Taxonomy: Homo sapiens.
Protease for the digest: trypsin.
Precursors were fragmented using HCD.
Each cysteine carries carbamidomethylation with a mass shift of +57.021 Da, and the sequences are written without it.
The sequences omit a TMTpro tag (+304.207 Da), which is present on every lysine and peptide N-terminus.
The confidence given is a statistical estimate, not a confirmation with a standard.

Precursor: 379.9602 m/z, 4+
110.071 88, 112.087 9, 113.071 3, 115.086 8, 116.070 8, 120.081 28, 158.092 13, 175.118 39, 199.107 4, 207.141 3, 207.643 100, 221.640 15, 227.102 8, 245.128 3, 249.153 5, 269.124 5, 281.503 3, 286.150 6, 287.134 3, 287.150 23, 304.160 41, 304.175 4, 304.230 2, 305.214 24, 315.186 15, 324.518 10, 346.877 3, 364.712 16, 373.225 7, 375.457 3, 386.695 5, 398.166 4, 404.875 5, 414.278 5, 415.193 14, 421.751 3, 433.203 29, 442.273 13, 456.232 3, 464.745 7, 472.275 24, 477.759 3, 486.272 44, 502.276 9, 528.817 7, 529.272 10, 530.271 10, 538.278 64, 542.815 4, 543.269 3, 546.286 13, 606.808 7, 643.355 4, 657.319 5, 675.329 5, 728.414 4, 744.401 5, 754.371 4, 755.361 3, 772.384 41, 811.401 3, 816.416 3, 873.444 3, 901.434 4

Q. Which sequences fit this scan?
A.
#1 HFRPELEER, 0.99

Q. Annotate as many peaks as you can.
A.
- imm H, 110.071
- imm R-NH3, 112.087
- imm F, 120.081
- y1-NH3, 158.092
- y1, 175.118
- int(PE-CO), 199.107
- b1(2+), 221.640
- int(PE), 227.102
- b3(3+), 249.153
- b4(3+), 281.503
- y2-H2O, 286.150
- y2-NH3, 287.134
- y2, 304.160
- int(FR), 304.175
- tag ion, 305.214
- b5(3+), 324.518
- b3-NH3(2+), 364.712
- b3(2+), 373.225
- prec-H2O(4+), 375.457
- y6(2+), 386.695
- a1, 414.278
- y3-H2O, 415.193
- b4(2+), 421.751
- y3, 433.203
- b1, 442.273
- y7-NH3(2+), 456.232
- y7(2+), 464.745
- b5-NH3(2+), 477.759
- b5(2+), 486.272
- int(FRPE), 530.271
- y8(2+), 538.278
- b6(2+), 542.815
- y4, 546.286
- y5-H2O, 657.319
- y5, 675.329
- b3-NH3, 728.414
- y6-H2O, 754.371
- y6-NH3, 755.361
- y6, 772.384

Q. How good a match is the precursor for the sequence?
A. That is an error of -0.1 ppm, since the calculated m/z is 379.9602.

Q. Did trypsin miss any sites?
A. None.

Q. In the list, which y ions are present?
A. y1, y2, y3, y4, y5, y6, y7 and y8.